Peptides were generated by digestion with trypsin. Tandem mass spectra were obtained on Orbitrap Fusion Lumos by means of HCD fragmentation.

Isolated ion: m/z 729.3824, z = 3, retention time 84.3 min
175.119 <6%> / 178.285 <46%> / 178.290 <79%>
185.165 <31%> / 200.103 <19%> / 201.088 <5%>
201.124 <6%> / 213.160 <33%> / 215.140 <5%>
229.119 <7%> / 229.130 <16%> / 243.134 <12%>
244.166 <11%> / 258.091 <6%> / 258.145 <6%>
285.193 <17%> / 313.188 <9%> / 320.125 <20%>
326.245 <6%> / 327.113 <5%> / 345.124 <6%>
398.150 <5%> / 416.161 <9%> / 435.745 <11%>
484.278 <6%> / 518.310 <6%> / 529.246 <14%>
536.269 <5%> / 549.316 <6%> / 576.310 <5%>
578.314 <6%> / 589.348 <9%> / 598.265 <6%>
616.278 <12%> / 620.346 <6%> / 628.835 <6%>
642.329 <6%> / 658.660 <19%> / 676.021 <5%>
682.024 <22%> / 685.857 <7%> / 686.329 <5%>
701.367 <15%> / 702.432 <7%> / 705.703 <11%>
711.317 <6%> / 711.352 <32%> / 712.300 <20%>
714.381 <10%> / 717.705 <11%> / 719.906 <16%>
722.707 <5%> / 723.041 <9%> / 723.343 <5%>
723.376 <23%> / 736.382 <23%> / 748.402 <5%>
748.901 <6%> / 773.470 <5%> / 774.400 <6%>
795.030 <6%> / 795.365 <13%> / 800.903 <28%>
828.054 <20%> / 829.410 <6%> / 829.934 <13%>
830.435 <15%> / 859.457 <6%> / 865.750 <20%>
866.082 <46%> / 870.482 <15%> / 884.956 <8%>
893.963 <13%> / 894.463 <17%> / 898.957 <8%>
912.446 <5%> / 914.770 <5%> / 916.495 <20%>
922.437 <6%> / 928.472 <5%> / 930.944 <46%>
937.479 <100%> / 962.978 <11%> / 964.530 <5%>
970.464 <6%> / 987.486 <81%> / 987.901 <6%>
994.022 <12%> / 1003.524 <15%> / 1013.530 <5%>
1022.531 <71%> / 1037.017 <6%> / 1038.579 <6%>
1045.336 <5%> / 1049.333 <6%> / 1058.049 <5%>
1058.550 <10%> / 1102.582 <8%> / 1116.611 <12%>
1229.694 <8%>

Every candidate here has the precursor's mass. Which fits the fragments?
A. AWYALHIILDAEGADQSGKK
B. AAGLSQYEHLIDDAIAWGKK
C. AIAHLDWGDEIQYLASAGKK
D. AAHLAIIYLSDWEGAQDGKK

It's B: AAGLSQYEHLIDDAIAWGKK. Count the b and y ions that match: 1 for A, 16 for B, 1 for C and 2 for D.

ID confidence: 99%
Fragment matches: 937.479 y16++, 1022.531 y18++, 723.376 prec-H2O+++, 682.024 y18+++, 200.103 b3+, 894.463 y15++ iso1, 285.193 a4+, 830.435 y14++ iso1, 1003.524 y9+, 870.482 y8-H2O+, 829.934 y14++, 893.963 y15++, 994.022 y17++, 1116.611 y10+, 435.745 y8-H2O++, 705.703 y19+++, 1058.550 y19++ iso1, 313.188 b4+, 589.348 y5+, 1229.694 y11+, 884.956 y15-H2O++, 702.432 y6+, 258.145 internal GLS, 518.310 y4+, 748.901 y13++ iso1, 1058.049 y19++, 1013.530 y18-H2O++, 928.472 y16-H2O++, 748.402 y13++, 773.470 y7+